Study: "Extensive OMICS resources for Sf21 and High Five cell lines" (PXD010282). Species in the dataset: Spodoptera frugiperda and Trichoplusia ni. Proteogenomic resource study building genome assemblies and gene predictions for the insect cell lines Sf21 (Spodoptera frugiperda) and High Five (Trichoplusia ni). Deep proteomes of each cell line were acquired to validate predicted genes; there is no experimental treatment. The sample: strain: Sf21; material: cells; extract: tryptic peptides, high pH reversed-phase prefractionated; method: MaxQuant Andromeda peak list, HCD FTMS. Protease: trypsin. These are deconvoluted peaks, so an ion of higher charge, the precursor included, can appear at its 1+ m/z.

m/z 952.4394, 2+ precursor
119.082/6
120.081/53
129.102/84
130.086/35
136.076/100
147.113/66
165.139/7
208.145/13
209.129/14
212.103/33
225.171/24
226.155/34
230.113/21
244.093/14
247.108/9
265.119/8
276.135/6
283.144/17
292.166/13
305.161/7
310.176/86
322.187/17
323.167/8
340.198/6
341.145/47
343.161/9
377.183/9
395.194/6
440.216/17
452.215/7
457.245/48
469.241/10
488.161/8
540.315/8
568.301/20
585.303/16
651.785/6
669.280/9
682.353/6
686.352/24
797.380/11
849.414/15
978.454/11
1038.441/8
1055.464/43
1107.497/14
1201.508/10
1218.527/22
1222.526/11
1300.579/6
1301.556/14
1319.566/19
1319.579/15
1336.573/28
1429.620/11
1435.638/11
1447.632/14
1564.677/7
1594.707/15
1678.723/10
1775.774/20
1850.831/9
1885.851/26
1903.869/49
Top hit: KPNEVNDEEYTQFYK, almost certain
Formula: C85H122N20O30; Calculated mass: 1902.8636 Da; Error: +0.4 ppm; Matched intensity: 87%; Bonds covered: 14 of 14
Explained peaks:
119.082/6 "?"
120.081/53 "Imm-F"
129.102/84 "y1-H2O"
130.086/35 "y1-NH3"
136.076/100 "Imm-Y"
147.113/66 "y1"
165.139/7 "?"
208.145/13 "b2-H2O"
209.129/14 "b2-NH3"
212.103/33 "internal PN"
225.171/24 "?"
226.155/34 "b2"
230.113/21 "internal TQ"
244.093/14 "internal NE"
247.108/9 "internal YT-H2O"
265.119/8 "internal YT"
276.135/6 "internal QF"
283.144/17 "?"
292.166/13 "y2-H2O"
305.161/7 "?"
310.176/86 "y2"
322.187/17 "b3-H2O"
323.167/8 "?"
340.198/6 "b3"
341.145/47 "internal PNE"
343.161/9 "internal NEV"
377.183/9 "internal TQF"
395.194/6 "?"
440.216/17 "y3-NH3"
452.215/7 "b4-NH3"
457.245/48 "y3"
469.241/10 "b4"
488.161/8 "internal NDEE"
540.315/8 "?"
568.301/20 "?"
585.303/16 "y4"
651.785/6 "?"
669.280/9 "internal PNEVND"
682.353/6 "b6"
686.352/24 "y5"
797.380/11 "b7"
849.414/15 "y6"
978.454/11 "y7"
1038.441/8 "b9-NH3"
1055.464/43 "b9"
1107.497/14 "y8"
1201.508/10 "b10-NH3"
1218.527/22 "b10"
1222.526/11 "y9"
1300.579/6 "?"
1301.556/14 "b11-H2O"
1319.566/19 "?"
1319.579/15 "b11"
1336.573/28 "y10"
1429.620/11 "b12-H2O"
1435.638/11 "y11"
1447.632/14 "b12"
1564.677/7 "y12"
1594.707/15 "b13"
1678.723/10 "y13"
1775.774/20 "y14"
1850.831/9 "?"
1885.851/26 "?"
1903.869/49 "prec"